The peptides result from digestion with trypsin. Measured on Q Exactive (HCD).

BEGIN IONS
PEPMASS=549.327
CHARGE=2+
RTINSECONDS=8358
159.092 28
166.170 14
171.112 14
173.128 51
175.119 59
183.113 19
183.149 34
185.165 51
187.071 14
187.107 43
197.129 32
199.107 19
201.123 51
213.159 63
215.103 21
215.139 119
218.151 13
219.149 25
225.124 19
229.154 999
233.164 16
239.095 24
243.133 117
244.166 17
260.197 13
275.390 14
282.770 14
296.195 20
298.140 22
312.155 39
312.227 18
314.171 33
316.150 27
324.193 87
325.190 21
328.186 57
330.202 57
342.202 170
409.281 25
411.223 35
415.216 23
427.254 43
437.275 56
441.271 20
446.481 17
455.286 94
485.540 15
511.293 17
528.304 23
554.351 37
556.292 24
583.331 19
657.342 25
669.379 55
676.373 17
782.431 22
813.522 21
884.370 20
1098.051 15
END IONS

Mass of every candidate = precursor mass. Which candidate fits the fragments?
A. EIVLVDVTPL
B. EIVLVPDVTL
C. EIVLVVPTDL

EIVLVDVTPL, candidate A.

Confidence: firm, 99%
Fragment assignments:
  229.154 y2
  330.202 y3
  243.133 b2
  342.202 b3
  455.286 b4
  554.351 b5
  669.379 b6
  225.124 b2-H2O
  324.193 b3-H2O
  437.275 b4-H2O
  215.139 a2
  171.112 internal TP-CO
  173.128 internal VT-CO
  183.113 internal VT-H2O
  185.165 internal IV-CO
  187.107 internal VD-CO
  199.107 internal TP
  201.123 internal VT
  213.159 internal IV
  215.103 internal VD
  298.140 internal DVT-H2O
  312.227 internal VLV
  314.171 internal VDV
  316.150 internal DVT
  328.186 internal LVD
  415.216 internal VDVT
  427.254 internal VLVD